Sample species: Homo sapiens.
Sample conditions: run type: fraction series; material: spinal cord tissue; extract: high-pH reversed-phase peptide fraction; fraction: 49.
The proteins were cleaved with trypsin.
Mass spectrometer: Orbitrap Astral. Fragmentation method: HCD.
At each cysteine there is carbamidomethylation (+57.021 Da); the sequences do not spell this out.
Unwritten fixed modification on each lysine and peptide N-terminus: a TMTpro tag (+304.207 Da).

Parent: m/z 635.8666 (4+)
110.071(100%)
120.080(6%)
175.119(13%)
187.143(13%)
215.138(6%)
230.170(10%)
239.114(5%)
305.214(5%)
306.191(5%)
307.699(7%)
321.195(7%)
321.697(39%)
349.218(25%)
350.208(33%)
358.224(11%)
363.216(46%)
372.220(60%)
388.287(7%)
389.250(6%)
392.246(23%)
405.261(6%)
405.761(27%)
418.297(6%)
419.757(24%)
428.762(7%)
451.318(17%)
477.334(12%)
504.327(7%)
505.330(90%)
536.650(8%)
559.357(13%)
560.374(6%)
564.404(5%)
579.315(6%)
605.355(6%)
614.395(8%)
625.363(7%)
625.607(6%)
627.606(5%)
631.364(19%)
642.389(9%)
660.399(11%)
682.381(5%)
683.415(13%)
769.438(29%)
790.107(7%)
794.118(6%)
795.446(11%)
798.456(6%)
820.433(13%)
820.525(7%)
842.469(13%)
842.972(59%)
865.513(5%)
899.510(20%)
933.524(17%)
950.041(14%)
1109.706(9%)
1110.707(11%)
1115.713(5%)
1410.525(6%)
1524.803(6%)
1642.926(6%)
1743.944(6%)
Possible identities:
* SLHTLFGDKLCTVATLR [almost certain]
Formula: C101[13C]14H192N26[15N]4O31S | Theoretical neutral mass: 2539.4442 Da | Precursor error: -2.7 ppm | Bond coverage: 13 of 16 | From protein: Albumin (ALB, P02768) | Protein positions: 89-105 | Taxon: Homo sapiens
Explained peaks: 110.071: Imm-H | 120.080: Imm-F | 175.119: y1 | 187.143: int(TL-CO) | 215.138: int(TL) | 239.114: int(HT) | 305.214: cleaved tag | 321.697: b3++ | 363.216: b4-H2O++ | 372.220: b4++ | 389.250: y3 | 392.246: b1 | 419.757: b5-H2O++ | 428.762: b5++ | 477.334: a2 | 505.330: b2 | 536.650: b9+++ | 559.357: y5 | 579.315: b8-H2O++ | 605.355: int(GDK) | 614.395: a3 | 631.364: precursor-H2O++++ | 642.389: b3 | 660.399: y6 | 683.415: y9++ | 769.438: y11++ | 820.433: y7 | 842.972: y12++ | 899.510: y13++ | 933.524: y8 | 950.041: y14++